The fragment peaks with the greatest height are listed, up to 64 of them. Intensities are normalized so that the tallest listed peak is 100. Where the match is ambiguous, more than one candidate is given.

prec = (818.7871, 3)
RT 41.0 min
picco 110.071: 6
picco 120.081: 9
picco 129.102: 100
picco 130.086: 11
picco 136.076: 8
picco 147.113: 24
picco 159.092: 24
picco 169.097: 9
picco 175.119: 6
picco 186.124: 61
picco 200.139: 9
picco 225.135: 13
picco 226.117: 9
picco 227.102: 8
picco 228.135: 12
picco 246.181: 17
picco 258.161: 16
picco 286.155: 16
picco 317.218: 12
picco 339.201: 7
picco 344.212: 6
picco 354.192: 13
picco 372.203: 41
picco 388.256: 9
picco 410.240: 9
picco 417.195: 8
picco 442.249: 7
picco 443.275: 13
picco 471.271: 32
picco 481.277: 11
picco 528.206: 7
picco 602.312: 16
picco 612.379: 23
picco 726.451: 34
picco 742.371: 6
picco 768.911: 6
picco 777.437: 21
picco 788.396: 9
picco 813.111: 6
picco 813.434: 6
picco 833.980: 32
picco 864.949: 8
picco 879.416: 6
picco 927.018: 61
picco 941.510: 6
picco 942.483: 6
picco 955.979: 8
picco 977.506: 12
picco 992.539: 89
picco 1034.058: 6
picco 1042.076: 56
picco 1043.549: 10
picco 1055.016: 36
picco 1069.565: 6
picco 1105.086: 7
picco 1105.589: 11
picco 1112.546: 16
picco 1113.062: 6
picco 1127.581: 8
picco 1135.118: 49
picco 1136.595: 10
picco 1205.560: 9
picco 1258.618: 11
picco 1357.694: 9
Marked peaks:
- 147.11: y1 +K
- 246.18: y2 +V
- 317.22: y3 +A
- 388.26: y4 +A
- 726.45: y8
- 612.38: y12²⁺
- 777.44: y15²⁺ +NTD
- 833.98: y16²⁺ +L
- 927.02: y17²⁺ +W
- 992.54: y18²⁺ +M
- 1042.08: y19²⁺ +V
- 1135.12: y20²⁺ +W
- 186.12: b2 +GK
- 372.20: b3 +W
- 471.27: b4 +V
- 602.31: b5 +M
- 788.40: b6 +W
- 864.95: b14²⁺
- 977.51: b17²⁺ +PGA
- 1069.57: b19²⁺ +LA
- 1105.09: b20²⁺ +A
- 129.10: y1-H2O
- 130.09: y1-NH3
- 169.10: b2-NH3
- 354.19: b3-H2O
- 344.21: a3
- 443.28: a4
- 813.11: prec-NH3³⁺
- 200.14: int(LN-CO)
- 226.12: int(PGA)
- 228.14: int(LN)
- 258.16: int(WV-CO)
- 286.16: int(WV)
- 339.20: int(LPGA)
- 410.24: int(PGALA)
- 417.20: int(WVM)
- 481.28: int(PGALAA)
- 159.09: imm. W
- 1105.59: b20²⁺+i
Candidates: {"GKWVMWLNTDDRLLPGALAAVK": 0.99}
Modifications: none
Theoretical neutral mass: 2453.3253 Da
Intensity explained: 80%
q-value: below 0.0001
Protein match: Glycosyl transferase family 2 (Amuc_1581, B2ULL4)
Species: Akkermansia muciniphila
Measured neutral mass: 2453.339 Da
Stretches of unproven order: G1-K2, N8-D10, D11-L14, P15-A17

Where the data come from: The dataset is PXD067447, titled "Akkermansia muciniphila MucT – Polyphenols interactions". The sample was taken from Akkermansia muciniphila ATCC BAA-835. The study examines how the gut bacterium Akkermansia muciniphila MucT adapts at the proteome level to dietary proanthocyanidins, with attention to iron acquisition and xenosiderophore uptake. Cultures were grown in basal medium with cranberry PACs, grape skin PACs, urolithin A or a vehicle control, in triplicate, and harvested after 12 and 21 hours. Recorded for this sample: strain: MucT (ATCC BAA-835); material: cells; medium: basal medium; treatment: vehicle control; time: 21 h. Proteins were digested with trypsin. Tandem mass spectra were obtained on Orbitrap Exploris 480 by means of HCD fragmentation.